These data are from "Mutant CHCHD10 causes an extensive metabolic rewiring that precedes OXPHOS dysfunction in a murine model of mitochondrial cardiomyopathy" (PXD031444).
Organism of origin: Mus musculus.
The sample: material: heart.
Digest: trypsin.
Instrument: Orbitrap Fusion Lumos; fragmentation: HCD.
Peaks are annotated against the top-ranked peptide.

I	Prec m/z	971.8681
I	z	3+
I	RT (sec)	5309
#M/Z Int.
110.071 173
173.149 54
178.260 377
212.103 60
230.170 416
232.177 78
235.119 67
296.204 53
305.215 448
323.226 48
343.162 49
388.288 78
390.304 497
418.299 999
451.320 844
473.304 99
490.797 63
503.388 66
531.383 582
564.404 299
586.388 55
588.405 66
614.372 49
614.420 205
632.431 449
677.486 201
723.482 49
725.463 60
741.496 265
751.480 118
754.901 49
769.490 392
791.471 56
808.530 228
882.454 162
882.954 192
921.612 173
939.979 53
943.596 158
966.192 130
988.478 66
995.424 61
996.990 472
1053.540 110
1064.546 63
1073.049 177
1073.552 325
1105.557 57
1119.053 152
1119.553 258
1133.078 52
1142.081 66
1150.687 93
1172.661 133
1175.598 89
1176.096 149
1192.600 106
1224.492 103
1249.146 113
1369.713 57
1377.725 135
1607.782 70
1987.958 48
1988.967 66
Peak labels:
110.07 immonium H
212.10 int(PN)
235.12 int(HP)
305.22 whole tag
343.16 int(NDI)
390.30 a1
418.30 b1
451.32 y1
490.80 b6++
503.39 a2
531.38 b2
564.40 y2
614.42 b3-H2O
632.43 b3
677.49 y3
741.50 a4
751.48 b4-H2O
769.49 b4
808.53 y4
882.45 b13++
882.95 b13++ isotope
921.61 y5
966.19 parent-NH3+++
988.48 b15-NH3++
996.99 b15++
1053.54 b16++
1064.55 y16-NH3++
1073.05 y16++
1073.55 y16++ isotope
1119.05 b17++
1119.55 b17++ isotope
1133.08 y17-NH3++
1150.69 y7
1175.60 b18++
1176.10 b18++ isotope
Potential peptides:
- [TMTpro]-IITHPNFNGNTLDNDIMLIK[TMTpro] with a sodium ion in place of a proton (+21.982 Da) (unlocalised) (confidence 0.90)
From protein: Trypsin (P00761)
Organism: Sus scrofa